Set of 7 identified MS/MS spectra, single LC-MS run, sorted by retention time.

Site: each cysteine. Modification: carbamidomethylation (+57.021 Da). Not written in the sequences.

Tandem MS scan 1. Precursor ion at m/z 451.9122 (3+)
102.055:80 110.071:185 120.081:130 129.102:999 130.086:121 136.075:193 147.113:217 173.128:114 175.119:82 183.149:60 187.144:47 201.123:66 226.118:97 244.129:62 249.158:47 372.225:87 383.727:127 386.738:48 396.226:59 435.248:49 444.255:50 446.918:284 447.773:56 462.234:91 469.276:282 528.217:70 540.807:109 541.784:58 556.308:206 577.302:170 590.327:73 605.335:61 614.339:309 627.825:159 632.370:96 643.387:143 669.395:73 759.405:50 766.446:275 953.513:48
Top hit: VTAEYFPKKDR
Probability: 99%
Alternatives: none
Mods: none; Stretches of unproven order: Y5-F6, P7-D10
Ion assignments: imm. E at 102.055, imm. F at 120.081, imm. Y at 136.075, a2 at 173.128, y1 at 175.119, b2 at 201.123, int KKD at 372.225, int PKKD at 469.276, y8(2+) at 541.784, y9(2+) at 577.302, y10(2+) at 627.825, y5 at 643.387, y7 at 953.513

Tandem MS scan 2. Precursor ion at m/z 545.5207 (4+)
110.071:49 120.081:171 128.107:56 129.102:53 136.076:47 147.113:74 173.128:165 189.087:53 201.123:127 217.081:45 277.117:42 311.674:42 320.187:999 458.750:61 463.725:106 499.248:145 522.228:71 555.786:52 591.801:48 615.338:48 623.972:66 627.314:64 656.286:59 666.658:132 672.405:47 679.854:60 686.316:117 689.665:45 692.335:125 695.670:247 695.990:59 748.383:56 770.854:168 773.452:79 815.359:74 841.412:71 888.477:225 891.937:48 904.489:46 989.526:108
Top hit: RSYDVAPHALAEDDPRNPR
Probability: 90%
Alternatives: none
Mods: none; Stretches of unproven order: R1-D4, V5-A6, P7-H8, A11-D14, P15-R19
Ion assignments: imm. H at 110.071, imm. Y at 136.076, y5-17(2+) at 311.674, y5(2+) at 320.187, b8(2+) at 463.725, b9(2+) at 499.248, b4 at 522.228, b10(2+) at 555.786, y10(2+) at 591.801, y11(2+) at 627.314, b6 at 692.335, b14(2+) at 770.854
Probable co-eluting peptide: VTDTNGLAAVK/2 at m/z 544.80, with y1 at 147.113, b2 at 201.123, y7 at 672.405, y8 at 773.452, y9 at 888.477, y10 at 989.526

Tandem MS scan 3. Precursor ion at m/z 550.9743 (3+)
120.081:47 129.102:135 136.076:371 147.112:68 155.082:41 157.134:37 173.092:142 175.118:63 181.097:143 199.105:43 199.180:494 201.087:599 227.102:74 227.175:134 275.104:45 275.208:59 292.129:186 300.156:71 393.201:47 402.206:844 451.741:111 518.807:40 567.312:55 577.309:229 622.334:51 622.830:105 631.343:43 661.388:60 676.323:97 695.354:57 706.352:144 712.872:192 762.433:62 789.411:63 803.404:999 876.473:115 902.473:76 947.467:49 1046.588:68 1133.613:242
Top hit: IIYQSGLNTSDALKK
Probability: 99%
Alternatives: none
Mods: none; Stretches of unproven order: G6-L7, S10-L13
Ion assignments: y1-18 at 129.102, imm. Y at 136.076, y1 at 147.112, a2 at 199.180, b2 at 227.175, y2 at 275.208, y11(2+) at 567.312, y12-18(2+) at 622.334, y12-17(2+) at 622.830, y12(2+) at 631.343, y6 at 661.388, y13(2+) at 712.872, y7 at 762.433, y8 at 876.473, y10 at 1046.588, y11 at 1133.613
Probable co-eluting peptide: AEVPEGTFPR/2 at m/z 551.78, with y1 at 175.118, b2 at 201.087, b3 at 300.156, y5 at 577.309, y6 at 706.352, y7 at 803.404, y8 at 902.473

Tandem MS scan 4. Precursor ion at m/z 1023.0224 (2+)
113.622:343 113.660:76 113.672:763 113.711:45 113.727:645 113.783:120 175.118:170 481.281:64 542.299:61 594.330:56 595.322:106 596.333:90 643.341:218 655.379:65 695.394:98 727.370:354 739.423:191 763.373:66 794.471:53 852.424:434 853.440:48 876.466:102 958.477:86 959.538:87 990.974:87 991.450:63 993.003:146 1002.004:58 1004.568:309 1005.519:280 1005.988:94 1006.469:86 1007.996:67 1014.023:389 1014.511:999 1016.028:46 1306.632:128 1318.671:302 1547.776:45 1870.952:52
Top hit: LLDRNDLYSSEHGIGSIR
Probability: 90%
Alternatives: none
Mods: none; Stretches of unproven order: L1-D3, N5-D6, L7-E11, H12-I17
Ion assignments: y1 at 175.118, b4-17 at 481.281, b5-18 at 594.330, b5-17 at 595.322, b6 at 727.370, y7 at 739.423, y15(2+) at 852.424, p-18(2+) at 1014.023, p-17(2+) at 1014.511, b11 at 1306.632, y12 at 1318.671, y14 at 1547.776, b17 at 1870.952

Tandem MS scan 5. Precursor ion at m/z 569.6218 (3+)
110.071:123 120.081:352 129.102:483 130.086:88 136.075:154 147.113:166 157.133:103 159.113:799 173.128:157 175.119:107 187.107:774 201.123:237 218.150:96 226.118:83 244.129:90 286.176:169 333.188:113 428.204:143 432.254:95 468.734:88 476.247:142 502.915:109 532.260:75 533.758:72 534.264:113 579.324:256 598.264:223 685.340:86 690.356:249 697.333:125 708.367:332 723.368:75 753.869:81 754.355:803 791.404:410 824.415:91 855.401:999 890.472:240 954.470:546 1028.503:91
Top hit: LSHNLDRDLDYFAK
Probability: 90%
Alternatives: none
Mods: none; Stretches of unproven order: L1-S2, N4-F12
Ion assignments: imm. H at 110.071, imm. F at 120.081, y1-18 at 129.102, y1-17 at 130.086, imm. Y at 136.075, y1 at 147.113, a2 at 173.128, b2 at 201.123, y2 at 218.150, y12(3+) at 502.915, y11(2+) at 685.340, y12(2+) at 753.869

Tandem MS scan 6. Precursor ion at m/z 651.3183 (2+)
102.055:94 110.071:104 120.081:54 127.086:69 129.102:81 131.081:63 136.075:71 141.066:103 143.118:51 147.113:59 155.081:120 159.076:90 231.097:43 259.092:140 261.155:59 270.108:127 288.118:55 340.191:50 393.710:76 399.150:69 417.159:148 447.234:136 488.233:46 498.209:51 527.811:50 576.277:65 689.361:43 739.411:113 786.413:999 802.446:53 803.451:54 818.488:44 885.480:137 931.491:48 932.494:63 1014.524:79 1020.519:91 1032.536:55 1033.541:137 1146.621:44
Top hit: GTEEVPLEWGGK
Probability: 99%
Alternatives: none
Mods: none; Stretches of unproven order: G1-T2
Ion assignments: imm. E at 102.055, y1-18 at 129.102, a2 at 131.081, b2-18 at 141.066, y1 at 147.113, b2 at 159.076, int TE at 231.097, int EE at 259.092, y3 at 261.155, b3-18 at 270.108, b3 at 288.118, y7(2+) at 393.710, b4-18 at 399.150, b4 at 417.159, y4 at 447.234, y5 at 576.277, y6 at 689.361, y7 at 786.413, y8 at 885.480, y9 at 1014.524

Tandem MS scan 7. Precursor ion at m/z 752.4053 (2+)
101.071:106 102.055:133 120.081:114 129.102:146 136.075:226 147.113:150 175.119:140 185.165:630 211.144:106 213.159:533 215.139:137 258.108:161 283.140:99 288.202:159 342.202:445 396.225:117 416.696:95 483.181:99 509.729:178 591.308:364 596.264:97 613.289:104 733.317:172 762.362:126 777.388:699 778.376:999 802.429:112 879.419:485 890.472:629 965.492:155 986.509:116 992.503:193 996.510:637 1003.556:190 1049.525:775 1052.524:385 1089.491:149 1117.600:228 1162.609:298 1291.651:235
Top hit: LVELGLTPNADAYK
Probability: 99%
Alternatives: none
Mods: none; Stretches of unproven order: L1-V2, P8-Y13
Ion assignments: imm. E at 102.055, y1-18 at 129.102, imm. Y at 136.075, y1 at 147.113, a2 at 185.165, b2 at 213.159, int LT at 215.139, int PNA at 283.140, b3 at 342.202, y7 at 778.376, y8 at 879.419, y9 at 992.503, y10 at 1049.525, y11 at 1162.609, y12 at 1291.651
Probable co-eluting peptide: AGEQNLLWSSEIR/2 at m/z 751.88, with y1 at 175.119, b3 at 258.108, y2 at 288.202, y5 at 591.308, b6 at 613.289, y6 at 777.388, y7 at 890.472, y8 at 1003.556, y9 at 1117.600

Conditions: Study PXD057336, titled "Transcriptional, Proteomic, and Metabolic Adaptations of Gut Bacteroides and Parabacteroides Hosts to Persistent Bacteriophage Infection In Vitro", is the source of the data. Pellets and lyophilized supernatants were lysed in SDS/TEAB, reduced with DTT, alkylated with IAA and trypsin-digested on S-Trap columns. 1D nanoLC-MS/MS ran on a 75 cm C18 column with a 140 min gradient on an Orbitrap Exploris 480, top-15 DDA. Proteins were cut into peptides with trypsin. MS/MS on Orbitrap Exploris 480, fragmentation by HCD.